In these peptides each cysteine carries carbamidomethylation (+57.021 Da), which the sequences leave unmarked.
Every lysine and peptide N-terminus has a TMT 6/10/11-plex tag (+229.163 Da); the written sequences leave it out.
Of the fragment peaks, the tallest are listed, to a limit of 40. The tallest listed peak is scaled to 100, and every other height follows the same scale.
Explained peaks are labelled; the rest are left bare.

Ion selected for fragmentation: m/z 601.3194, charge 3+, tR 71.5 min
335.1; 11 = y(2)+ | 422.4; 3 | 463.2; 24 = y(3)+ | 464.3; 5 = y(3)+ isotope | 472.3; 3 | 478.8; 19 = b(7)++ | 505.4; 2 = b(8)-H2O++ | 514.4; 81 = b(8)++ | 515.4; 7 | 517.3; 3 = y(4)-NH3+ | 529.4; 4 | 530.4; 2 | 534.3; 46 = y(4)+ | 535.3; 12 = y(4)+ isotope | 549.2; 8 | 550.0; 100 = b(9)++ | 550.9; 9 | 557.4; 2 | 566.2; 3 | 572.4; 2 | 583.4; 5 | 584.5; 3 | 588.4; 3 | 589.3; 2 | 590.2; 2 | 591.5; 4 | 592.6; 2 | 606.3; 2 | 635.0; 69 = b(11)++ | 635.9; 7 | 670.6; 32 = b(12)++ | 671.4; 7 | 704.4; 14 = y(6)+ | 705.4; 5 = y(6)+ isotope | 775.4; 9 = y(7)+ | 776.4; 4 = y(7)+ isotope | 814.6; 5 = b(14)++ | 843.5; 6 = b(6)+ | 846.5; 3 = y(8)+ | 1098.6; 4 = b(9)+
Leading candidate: EAQGLDLAAVAAQCR (high, 99%)
Modified residues: only the fixed ones | Theoretical neutral mass: 1800.9355 Da | Mass error: +0.5 ppm | Bonds covered: 8 of 14 | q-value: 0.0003 | Protein match: Transcriptional regulator, XRE family (Synpcc7942_1056, Q31PD3) | Location: 23-37 | Protein's organism: Synechococcus elongatus | Residues whose order the peaks leave open: E1-D6, V10-A11

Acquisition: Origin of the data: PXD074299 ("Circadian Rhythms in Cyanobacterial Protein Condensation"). Biological source: Synechococcus elongatus PCC 7942 = FACHB-805. Sample conditions: strain: PCC 7942; time: dawn; extract: insoluble pellet fraction. The protease here was trypsin. The fragmentation method was CID, and the measurements were made on Orbitrap Fusion Lumos. Fragment tolerance: 0.5 m/z.